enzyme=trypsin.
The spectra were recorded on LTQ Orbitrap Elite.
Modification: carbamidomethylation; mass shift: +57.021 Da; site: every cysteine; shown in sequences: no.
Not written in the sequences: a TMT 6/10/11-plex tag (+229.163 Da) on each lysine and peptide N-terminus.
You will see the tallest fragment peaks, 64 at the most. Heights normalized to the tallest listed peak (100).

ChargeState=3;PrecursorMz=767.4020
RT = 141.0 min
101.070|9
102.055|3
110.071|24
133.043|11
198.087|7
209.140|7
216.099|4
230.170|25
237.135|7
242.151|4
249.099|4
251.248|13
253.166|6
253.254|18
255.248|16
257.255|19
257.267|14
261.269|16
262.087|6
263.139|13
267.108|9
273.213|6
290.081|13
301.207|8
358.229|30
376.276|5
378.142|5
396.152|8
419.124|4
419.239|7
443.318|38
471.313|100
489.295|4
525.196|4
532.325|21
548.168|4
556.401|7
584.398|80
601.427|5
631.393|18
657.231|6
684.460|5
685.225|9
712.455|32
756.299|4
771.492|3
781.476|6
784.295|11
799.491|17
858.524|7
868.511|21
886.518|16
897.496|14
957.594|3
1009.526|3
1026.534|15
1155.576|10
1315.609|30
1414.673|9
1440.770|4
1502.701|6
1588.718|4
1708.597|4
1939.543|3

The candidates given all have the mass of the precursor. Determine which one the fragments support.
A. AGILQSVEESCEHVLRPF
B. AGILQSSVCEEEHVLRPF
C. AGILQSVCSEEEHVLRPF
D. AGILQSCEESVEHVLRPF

The answer is B.

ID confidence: confident, 99%
Explained peaks: {"Q immonium": 101.070, "E immonium": 102.055, "H immonium": 110.071, "C(cam) immonium": 133.043, "QS-H2O internal": 198.087, "HV-CO internal": 209.140, "QS internal": 216.099, "cleaved tag": 230.170, "HV internal": 237.135, "LQ internal": 242.151, "EH-H2O internal": 249.099, "CE-CO internal": 262.087, "y2": 263.139, "EH internal": 267.108, "a1": 273.213, "CE internal": 290.081, "b1": 301.207, "b2": 358.229, "EEH-H2O internal": 378.142, "EEH internal": 396.152, "CEE internal": 419.124, "y3": 419.239, "a3": 443.318, "b3": 471.313, "EEEH internal": 525.196, "y4": 532.325, "CEEE internal": 548.168, "a4": 556.401, "b4": 584.398, "y5": 631.393, "a5": 684.460, "b5": 712.455, "a6": 771.492, "b6-H2O": 781.476, "b6": 799.491, "a7": 858.524, "b7-H2O": 868.511, "b7": 886.518, "y7": 897.496, "y8": 1026.534, "y9": 1155.576, "y10": 1315.609, "y11": 1414.673}